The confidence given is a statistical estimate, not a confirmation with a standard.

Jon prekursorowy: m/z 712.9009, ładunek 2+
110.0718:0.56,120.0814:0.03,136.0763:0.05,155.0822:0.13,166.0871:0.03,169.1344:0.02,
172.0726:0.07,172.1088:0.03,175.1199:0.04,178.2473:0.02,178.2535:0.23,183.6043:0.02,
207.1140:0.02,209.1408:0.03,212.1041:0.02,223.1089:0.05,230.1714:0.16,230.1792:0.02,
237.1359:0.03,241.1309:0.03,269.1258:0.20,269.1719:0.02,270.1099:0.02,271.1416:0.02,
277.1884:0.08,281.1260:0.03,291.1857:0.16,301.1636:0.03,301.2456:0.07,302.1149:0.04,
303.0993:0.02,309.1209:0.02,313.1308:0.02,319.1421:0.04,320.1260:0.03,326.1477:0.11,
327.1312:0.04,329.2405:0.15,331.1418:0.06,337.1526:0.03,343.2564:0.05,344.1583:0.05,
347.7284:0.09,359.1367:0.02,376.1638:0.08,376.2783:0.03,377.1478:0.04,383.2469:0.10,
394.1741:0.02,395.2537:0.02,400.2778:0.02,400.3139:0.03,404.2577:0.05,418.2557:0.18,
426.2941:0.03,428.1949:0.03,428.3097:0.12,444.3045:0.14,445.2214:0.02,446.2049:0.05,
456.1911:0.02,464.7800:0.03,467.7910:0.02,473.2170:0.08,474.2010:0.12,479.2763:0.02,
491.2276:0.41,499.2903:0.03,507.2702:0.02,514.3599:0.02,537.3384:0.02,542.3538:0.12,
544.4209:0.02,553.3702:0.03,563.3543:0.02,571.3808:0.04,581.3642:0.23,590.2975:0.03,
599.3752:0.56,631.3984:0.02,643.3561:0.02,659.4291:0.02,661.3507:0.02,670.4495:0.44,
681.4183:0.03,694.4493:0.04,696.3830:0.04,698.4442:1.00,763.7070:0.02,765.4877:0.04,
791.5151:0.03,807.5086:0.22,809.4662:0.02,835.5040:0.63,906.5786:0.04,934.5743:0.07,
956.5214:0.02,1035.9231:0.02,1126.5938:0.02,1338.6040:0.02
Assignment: [TMT6plex]-VVNGVHVPGNGF
Confidence in the match: 99%
Modifications: a TMT 6/10/11-plex tag on the N-terminus
Molecular formula: C62[13C]4H102N17[15N]O17
Intensity explained: 72%
Bond coverage: 11 of 11
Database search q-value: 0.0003
Source protein: Propeptide PepSY amd peptidase M4 (Dhaf_1316, B8G254)
Position in protein: 465-476
Species: Desulfitobacterium hafniense
Order taken from the database: none
Annotated peaks: 110.0718 = imm(H), 120.0814 = imm(F), 155.0822 = int(PG), 166.0871 = y1, 172.0726 = int(NG), 209.1408 = int(VH-CO), 223.1089 = y2, 230.1714 = whole tag, 237.1359 = int(VH), 269.1258 = int(PGN), 271.1416 = int(VNG), 301.2456 = a1, 319.1421 = y3-H2O, 320.1260 = y3-NH3, 326.1477 = int(PGNG), 329.2405 = b1, 337.1526 = y3, 376.1638 = y4-H2O, 377.1478 = y4-NH3, 394.1741 = y4, 400.3139 = a2, 418.2557 = b6++, 428.3097 = b2, 467.7910 = b7++, 474.2010 = y5-NH3, 491.2276 = y5, 514.3599 = a3, 542.3538 = b3, 571.3808 = a4, 581.3642 = b4-H2O, 590.2975 = y6, 599.3752 = b4, 670.4495 = a5, 681.4183 = b5-NH3, 698.4442 = b5, 807.5086 = a6, 835.5040 = b6, 906.5786 = a7, 934.5743 = b7

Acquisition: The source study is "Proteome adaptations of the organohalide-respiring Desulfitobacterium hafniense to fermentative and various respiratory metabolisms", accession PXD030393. Species sampled: Desulfitobacterium hafniense DCB-2. The enzyme used for digestion was trypsin. These are HCD spectra acquired on Orbitrap Fusion Lumos.